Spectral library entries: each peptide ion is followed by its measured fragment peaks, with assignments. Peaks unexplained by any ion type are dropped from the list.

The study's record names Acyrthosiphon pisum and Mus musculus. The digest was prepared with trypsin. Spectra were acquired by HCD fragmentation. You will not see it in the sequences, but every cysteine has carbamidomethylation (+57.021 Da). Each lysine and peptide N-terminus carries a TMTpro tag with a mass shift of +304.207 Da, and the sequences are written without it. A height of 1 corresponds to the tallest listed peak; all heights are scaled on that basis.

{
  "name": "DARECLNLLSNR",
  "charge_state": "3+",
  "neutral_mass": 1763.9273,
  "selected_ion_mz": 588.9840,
  "x": [112.087,158.092,175.119,272.135,305.215,359.168,376.194,420.242,489.278,491.279,582.294,582.980,583.309,602.362,630.354,638.836,664.349,664.842,673.354,695.378,699.378,716.405,738.894,759.396,829.489,919.427,989.520,1118.563],
  "abundance": [0.05,0.04,0.18,0.04,0.03,0.04,0.06,0.22,0.08,0.03,0.13,0.02,0.03,0.07,0.04,0.11,0.03,0.07,1.00,0.05,0.04,0.11,0.03,0.06,0.06,0.04,0.08,0.10],
  "assignment": ["imm R-NH3","y1-NH3","y1","y2-NH3","cleaved tag","y3-NH3","y3","b1","y4","b2","b7 2+","precursor-H2O 3+","precursor-NH3 3+","y5","b3-NH3","b8 2+","y11-H2O 2+","y11-NH3 2+","y11 2+","b9 2+","y6-NH3","y6","b10 2+","b4-NH3","y7","b5-NH3","y8","y9"]
}
Conf.: 0.99

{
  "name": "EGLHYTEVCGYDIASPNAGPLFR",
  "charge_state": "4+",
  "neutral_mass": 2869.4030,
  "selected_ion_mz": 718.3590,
  "x": [110.071,120.081,136.076,175.119,212.103,218.059,305.215,322.188,371.215,434.257,436.243,452.746,494.265,496.150,503.270,532.323,558.786,567.792,576.368,589.346,604.363,608.320,617.326,660.383,697.340,725.852,741.422,757.394,774.426,807.386,854.453,864.897,871.479,904.486,958.511,1005.535,1029.548,1134.577,1233.645],
  "abundance": [0.45,0.25,0.71,0.26,0.15,0.07,0.07,0.08,0.28,0.07,0.23,0.17,0.14,0.23,0.26,0.19,0.36,0.84,0.09,0.37,0.31,0.08,0.48,0.35,0.31,0.39,0.31,0.12,0.42,0.07,0.08,1.00,0.99,0.17,0.51,0.08,0.33,0.12,0.13],
  "assignment": ["imm H","imm F","imm Y","y1","int(PN)","int(CG)","cleaved tag","y2","b4 2+","b1","y8 2+","b5 2+","b6-H2O 2+","int(CGYD)","b6 2+","y4","b7-H2O 2+","b7 2+","a3","y5","b3","b8-H2O 2+","b8 2+","y6","b9 2+","b10 2+","b4","y7-NH3","y7","b11 2+","y8-NH3","b12 2+","y8","b5","y9","b6","y10","b7","b8"]
}
Conf.: 0.99

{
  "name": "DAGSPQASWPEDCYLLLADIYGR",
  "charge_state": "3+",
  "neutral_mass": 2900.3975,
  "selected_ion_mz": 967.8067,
  "x": [136.076,159.092,175.119,342.130,491.279,508.288,617.322,635.332,694.352,807.436,860.442,920.520,931.480,1000.502,1018.514,1033.604,1204.591,1697.821,1698.823],
  "abundance": [0.26,0.77,0.34,0.36,0.24,0.26,0.20,1.00,0.29,0.29,0.23,0.26,0.22,0.41,0.31,0.20,0.17,0.40,0.53],
  "assignment": ["imm Y","imm W","y1","int(PED)","b2","y4","b4-H2O","b4","y6","y7","b6","y8","b7","b8-H2O","b8","y9","b9","y14","y14 isotope"]
}
Conf.: 0.99

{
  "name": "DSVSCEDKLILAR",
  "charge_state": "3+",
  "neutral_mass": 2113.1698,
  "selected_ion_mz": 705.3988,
  "x": [158.092,175.119,246.156,305.215,359.240,420.242,472.324,507.273,509.359,566.872,585.408,606.342,693.374,699.728,754.925,755.427,765.392,821.934,822.435,847.975,848.477,878.476,878.977,1017.711,1097.475,1508.843,1509.847],
  "abundance": [0.14,1.00,0.21,0.30,0.30,0.56,0.18,0.26,0.48,0.15,0.15,0.35,0.26,0.15,0.14,0.17,0.41,0.35,0.48,0.46,0.70,0.19,0.26,0.24,0.42,0.23,0.28],
  "assignment": ["y1-NH3","y1","y2","cleaved tag","y3","b1","y4","b2","y6 2+","y7 2+","y5","b3","b4","precursor-NH3 3+","y10 2+","y10 2+ isotope","b8 2+","b9 2+","b9 2+ isotope","y12 2+","y12 2+ isotope","b10 2+","b10 2+ isotope","y6","b7","y10","y10 isotope"]
}
Conf.: 0.99

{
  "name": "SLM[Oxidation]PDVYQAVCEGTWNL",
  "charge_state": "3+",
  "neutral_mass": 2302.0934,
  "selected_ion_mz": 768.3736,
  "x": [136.076,159.092,185.092,200.103,213.087,229.118,246.145,260.106,262.086,290.081,292.129,299.171,301.130,312.155,347.102,363.166,392.247,415.198,448.150,475.219,487.320,505.331,588.368,603.277,652.366,674.315,800.447,864.445,899.516,935.519,963.514,1062.579,1126.578,1254.637,1325.673,1424.743],
  "abundance": [0.29,0.33,0.04,0.03,0.41,0.08,0.08,0.03,0.03,0.09,0.11,0.02,0.04,0.11,0.07,0.06,0.08,0.04,0.04,0.02,0.03,0.39,0.15,0.04,1.00,0.03,0.12,0.33,0.07,0.05,0.35,0.04,0.12,0.04,0.05,0.03],
  "assignment": ["imm Y","imm W","int(PD-CO)","int(QA)","int(PD)","y2-NH3","y2","int(VC)","int(CE-CO)","int(CE)","int(YQ)","int(QAV)","int(WN)","int(PDV)","int(CEG)","int(YQA)","b1","y3-NH3","int(CEGT)","int(PDVY)","b2-H2O","b2","b3-CH4SO","int(PDVYQ)","b3","int(PDVYQA)","b5-CH4SO","b5","b6-CH4SO","a6","b6","b7-CH4SO","b7","b8","b9","b10"]
}
Conf.: 0.99